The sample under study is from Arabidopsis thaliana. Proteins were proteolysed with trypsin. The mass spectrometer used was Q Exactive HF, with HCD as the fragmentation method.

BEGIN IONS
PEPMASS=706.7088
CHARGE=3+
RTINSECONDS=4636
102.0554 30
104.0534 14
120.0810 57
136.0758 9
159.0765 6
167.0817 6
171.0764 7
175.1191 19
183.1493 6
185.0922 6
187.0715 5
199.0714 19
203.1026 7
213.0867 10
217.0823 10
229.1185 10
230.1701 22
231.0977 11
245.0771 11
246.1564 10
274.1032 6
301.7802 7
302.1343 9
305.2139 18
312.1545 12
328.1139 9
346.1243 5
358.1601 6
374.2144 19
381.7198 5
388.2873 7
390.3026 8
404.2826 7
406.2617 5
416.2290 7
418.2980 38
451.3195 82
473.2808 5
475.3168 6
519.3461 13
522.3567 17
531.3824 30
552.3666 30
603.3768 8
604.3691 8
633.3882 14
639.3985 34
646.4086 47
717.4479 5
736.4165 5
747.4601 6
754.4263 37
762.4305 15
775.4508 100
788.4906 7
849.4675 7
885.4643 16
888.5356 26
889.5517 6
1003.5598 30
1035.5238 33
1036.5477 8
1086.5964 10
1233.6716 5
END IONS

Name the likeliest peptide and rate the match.
[TMTpro]-IIDELDTEMDSTK[TMTpro] [confident, 99%]

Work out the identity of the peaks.
102.0554 = imm E | 104.0534 = imm M | 199.0714 = DT-H2O internal | 203.1026 = TE-CO internal | 213.0867 = TE-H2O internal | 217.0823 = DT internal | 229.1185 = ID internal | 231.0977 = TE internal | 245.0771 = DE internal | 305.2139 = whole tag | 328.1139 = DTE-H2O internal | 346.1243 = DTE internal | 358.1601 = IDE internal | 390.3026 = a(1)+ | 418.2980 = b(1)+ | 451.3195 = y(1)+ | 531.3824 = b(2)+ | 552.3666 = y(2)+ | 639.3985 = y(3)+ | 646.4086 = b(3)+ | 736.4165 = y(4)-H2O+ | 747.4601 = a(4)+ | 754.4263 = y(4)+ | 775.4508 = b(4)+ | 885.4643 = y(5)+ | 888.5356 = b(5)+ | 1003.5598 = b(6)+ | 1086.5964 = b(7)-H2O+

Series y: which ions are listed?
y1, y2, y3, y4 and y5.

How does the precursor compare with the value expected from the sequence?
-0.6 ppm, based on a calculated m/z of 706.7092.